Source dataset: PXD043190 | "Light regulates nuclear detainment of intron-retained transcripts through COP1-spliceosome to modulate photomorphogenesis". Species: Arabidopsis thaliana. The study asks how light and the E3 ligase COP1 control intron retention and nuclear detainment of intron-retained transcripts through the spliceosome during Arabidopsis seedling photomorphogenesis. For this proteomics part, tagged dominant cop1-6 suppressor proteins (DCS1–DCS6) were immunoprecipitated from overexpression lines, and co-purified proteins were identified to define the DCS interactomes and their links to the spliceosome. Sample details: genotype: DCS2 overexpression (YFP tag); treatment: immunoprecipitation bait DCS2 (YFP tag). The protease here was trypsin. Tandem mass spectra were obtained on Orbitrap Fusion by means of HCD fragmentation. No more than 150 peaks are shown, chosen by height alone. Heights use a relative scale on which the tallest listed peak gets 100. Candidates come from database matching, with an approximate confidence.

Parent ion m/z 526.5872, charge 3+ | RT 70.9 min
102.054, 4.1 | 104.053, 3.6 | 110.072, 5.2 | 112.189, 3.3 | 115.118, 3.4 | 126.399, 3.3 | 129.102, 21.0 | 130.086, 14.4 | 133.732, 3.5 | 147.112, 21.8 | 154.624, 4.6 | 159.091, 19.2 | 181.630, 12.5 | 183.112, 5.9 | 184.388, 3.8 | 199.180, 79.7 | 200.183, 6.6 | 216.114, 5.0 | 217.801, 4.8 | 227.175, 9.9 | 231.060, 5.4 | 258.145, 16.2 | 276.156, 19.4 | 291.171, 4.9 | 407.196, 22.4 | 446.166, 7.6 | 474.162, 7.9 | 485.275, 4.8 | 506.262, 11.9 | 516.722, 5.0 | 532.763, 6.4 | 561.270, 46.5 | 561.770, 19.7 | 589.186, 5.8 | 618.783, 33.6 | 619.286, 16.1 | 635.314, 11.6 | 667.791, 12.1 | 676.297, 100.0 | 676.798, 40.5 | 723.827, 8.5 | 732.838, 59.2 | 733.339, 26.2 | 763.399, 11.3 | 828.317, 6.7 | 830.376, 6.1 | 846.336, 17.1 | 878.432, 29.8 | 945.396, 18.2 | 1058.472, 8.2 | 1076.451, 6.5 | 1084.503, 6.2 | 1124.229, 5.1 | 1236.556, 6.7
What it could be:
- LLDDGWDKEVMEK | 0.99
Mods: none | Precursor mass error: -2.9 ppm | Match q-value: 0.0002 | Peptide ends: one end was not made by the enzyme
Marked peaks: 676.297 y11^2, 199.180 a2, 732.838 y12^2, 561.270 y9^2, 676.798 y11^2 isotope, 618.783 y10^2, 878.432 y7, 733.339 y12^2 isotope, 407.196 y3, 147.112 y1, 129.102 y1-18, 561.770 y9^2 isotope, 276.156 y2, 159.091 Imm-W, 258.145 y2-18, 619.286 y10^2 isotope, 130.086 y1-17, 506.262 y4, 635.314 y5, 763.399 y6, 227.175 b2, 723.827 y12-18^2, 474.162 internal DDGW, 1236.556 y10, 200.183 a2 isotope, 532.763 y8^2, 231.060 internal DD, 102.054 Imm-E, 104.053 Imm-M